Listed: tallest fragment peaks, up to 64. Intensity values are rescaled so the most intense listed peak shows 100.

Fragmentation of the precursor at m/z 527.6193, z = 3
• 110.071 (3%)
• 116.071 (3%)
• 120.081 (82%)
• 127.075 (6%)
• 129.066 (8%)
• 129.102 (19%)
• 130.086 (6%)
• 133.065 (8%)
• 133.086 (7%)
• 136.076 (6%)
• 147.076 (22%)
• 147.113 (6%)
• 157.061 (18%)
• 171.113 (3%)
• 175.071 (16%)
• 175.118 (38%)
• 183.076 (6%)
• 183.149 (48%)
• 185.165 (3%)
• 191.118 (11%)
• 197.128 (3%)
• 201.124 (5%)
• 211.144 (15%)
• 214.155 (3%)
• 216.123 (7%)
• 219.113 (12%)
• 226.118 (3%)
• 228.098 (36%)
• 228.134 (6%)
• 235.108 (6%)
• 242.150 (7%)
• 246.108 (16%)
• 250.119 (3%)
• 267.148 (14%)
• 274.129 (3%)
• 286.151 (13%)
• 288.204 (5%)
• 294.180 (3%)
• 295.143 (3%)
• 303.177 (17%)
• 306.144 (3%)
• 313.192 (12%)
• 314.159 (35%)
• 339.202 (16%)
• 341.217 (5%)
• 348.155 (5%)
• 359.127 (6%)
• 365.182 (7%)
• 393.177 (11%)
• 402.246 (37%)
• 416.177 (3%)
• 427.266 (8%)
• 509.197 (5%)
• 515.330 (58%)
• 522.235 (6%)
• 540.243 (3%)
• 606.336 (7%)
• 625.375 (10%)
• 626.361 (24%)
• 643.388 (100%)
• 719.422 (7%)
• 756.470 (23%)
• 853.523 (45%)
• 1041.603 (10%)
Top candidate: SSAFFSTPIQLVQR (99%)
Formula: C72H113N19O21
Calculated mass: 1579.8358 Da
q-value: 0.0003
Observed mass: 1579.836 Da
Peak labels: y5 643.388, immonium F 120.081, y4 515.330, internal-PI-CO 183.149, y7 853.523, y1 175.118, y3 402.246, b3-H2O 228.098, y5-NH3 626.361, y6 756.470, a2 147.076, b2-H2O 157.061, y2 303.177, b3 246.108, internal-PIQ 339.202, b2 175.071, internal-PI 211.144, internal-FF-CO 267.148, y2-NH3 286.151, internal-AF 219.113, b4 393.177, internal-AF-CO 191.118, y9 1041.603, y7 2+ 427.266, a4 365.182, internal-IQ 242.150, internal-FS 235.108, b5-H2O 522.235, internal-VQ 228.134, internal-QLV 341.217, internal-FF 295.143, internal-IQ-CO 214.155, b5 540.243, internal-SAF 306.144

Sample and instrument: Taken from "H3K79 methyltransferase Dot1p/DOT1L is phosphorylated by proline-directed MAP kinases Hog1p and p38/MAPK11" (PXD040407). The sample analysed here came from Saccharomyces cerevisiae. Conditions of this sample: material: purified Dot1p protein (gel band). Protein digestion was performed with trypsin. Analysis was carried out on Q Exactive HF.